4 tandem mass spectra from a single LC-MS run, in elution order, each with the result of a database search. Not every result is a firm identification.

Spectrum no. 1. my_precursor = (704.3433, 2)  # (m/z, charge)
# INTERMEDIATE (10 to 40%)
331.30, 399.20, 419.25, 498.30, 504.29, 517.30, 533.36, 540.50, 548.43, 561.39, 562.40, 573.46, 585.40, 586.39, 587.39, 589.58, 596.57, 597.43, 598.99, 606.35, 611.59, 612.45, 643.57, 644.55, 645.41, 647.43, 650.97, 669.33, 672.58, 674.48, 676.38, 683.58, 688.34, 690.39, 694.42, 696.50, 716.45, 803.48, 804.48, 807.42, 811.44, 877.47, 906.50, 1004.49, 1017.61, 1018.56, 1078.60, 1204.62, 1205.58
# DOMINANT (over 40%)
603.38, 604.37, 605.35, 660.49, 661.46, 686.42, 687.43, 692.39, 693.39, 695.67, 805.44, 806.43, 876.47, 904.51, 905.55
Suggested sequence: DTC(+71.04)IVISGESGAGK
Probability correct: 0.75
Precursor neutral mass: 1406.672 Da
Matched peaks:
y_9 805.44
y_7 605.35
precursor-18^2 695.67
y_8 692.39
y_9 isotope 806.43
y_10 904.51
b_5 603.38
y_8 isotope 693.39
b_7 803.48
y_12^2 596.57
y_7 isotope 606.35
b_5-18 585.40
b_7 isotope 804.48
b_4 504.29
y_5 419.25
b_12 1204.62
y_11 1017.61
b_6 716.45
y_6 548.43

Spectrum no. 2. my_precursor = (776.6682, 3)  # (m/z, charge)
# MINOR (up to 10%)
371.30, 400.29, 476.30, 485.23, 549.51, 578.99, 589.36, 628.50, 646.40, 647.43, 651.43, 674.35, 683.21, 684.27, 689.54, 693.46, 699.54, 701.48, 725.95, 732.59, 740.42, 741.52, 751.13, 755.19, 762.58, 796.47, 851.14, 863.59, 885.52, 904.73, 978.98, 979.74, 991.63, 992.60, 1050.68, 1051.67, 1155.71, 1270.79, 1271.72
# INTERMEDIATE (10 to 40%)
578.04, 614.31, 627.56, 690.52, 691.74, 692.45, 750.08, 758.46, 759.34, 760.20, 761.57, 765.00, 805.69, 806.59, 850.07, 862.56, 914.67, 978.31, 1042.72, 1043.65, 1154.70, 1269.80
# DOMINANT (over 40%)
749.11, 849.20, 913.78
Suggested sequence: not identified
Precursor neutral mass: 2326.983 Da

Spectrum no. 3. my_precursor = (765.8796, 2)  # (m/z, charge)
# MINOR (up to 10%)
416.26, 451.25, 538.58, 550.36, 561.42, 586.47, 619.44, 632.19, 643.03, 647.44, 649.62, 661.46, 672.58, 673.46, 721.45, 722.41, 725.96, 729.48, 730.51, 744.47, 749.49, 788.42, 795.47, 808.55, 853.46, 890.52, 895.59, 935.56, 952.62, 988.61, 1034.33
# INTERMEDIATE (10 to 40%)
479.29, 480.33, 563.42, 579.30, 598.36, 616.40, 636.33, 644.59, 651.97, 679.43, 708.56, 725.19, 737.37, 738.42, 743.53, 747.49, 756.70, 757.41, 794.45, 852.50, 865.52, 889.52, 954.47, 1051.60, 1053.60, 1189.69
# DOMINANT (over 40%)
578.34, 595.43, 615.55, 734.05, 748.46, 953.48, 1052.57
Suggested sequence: N(+0.98)LLHVTDTGVGM(+15.99)TR
Probability correct: 0.98
Modified residues: deamidation on N1 and oxidation on M12
Protein match: Endoplasmin (HSP90B1, P14625)
Precursor neutral mass: 1529.745 Da
Residues the ladder does not order: G11-R14
Matched peaks:
y_9 953.48
y_11^2 595.43
y_10 1052.57
b_5 578.34
precursor-18^2 756.70
y_7 737.37
y_9 isotope 954.47
y_13^2 708.56
y_12^2 651.97
b_7 794.45
b_4 479.29
y_10 isotope 1053.60
y_8 852.50
y_5 579.30
b_10 1051.60
y_7 isotope 738.42
b_6 679.43
y_6 636.33
y_11 1189.69
a_4 451.25
y_11-18^2 586.47
a_5 550.36
b_7 isotope 795.47
b_8 895.59
b_9 952.62
y_8 isotope 853.46
b_6-18 661.46

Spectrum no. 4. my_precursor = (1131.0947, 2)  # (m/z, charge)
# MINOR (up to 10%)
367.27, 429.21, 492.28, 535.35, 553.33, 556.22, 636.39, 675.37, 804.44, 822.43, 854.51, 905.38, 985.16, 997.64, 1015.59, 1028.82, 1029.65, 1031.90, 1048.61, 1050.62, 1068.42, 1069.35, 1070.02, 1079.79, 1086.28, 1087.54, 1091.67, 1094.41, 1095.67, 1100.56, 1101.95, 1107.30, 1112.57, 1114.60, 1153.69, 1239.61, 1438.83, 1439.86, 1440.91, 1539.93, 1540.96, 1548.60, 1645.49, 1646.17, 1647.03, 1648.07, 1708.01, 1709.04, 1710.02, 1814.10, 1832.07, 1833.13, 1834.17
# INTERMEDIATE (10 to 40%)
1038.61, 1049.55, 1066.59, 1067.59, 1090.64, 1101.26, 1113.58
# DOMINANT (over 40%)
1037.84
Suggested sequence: SVPPATPATPTSPATVDAAVPGAGK as its M+1 isotope
Probability correct: 0.90
Modified residues: none
Protein match: Phostensin (PPP1R18, Q6NYC8)
Precursor neutral mass: 2260.175 Da (M+1 peak)
Residues the ladder does not order: S1-V2, P3-T6, P7-T9, P10-V20, P21-K25
Matched peaks:
y_23^2 1037.84
b_12-17 1090.64
y_19 1708.01
y_23-18^2 1028.82
y_16 1438.83
y_19 isotope 1709.04
y_5 429.21
y_16 isotope 1439.86
y_19^2 854.51
b_20 1832.07
b_12-17 isotope 1091.67

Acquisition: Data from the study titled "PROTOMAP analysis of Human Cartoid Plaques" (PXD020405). organism=Homo sapiens. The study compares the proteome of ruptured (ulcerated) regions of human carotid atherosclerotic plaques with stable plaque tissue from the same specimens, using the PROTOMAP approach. Sample details: material: carotid atherosclerotic plaque tissue; clinical group: carotid atherosclerosis; method: SDS-PAGE in-gel tryptic digest, label-free LC-MS/MS; fraction: gel band 5. Digested with trypsin. Tandem mass spectra were obtained by CID. The fragment scans are low resolution (about ±0.5 m/z).